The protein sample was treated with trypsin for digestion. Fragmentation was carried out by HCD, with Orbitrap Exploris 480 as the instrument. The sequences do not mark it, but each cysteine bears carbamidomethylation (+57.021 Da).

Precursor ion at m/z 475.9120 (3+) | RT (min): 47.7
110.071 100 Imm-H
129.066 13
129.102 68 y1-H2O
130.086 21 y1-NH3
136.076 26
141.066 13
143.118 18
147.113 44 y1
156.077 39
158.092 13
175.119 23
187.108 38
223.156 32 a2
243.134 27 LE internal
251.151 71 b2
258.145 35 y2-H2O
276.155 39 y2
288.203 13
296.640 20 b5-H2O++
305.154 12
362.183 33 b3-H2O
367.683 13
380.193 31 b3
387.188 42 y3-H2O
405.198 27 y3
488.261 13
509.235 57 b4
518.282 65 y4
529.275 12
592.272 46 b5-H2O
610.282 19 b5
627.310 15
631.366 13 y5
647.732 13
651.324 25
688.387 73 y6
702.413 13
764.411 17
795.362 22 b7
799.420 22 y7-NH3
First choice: HLEETQGLLEEK
ID confidence: secure
Modifications: none
Chemical formula: C61H100N16O23
Explained intensity: 73%
Backbone bonds with an ion: 10 of 11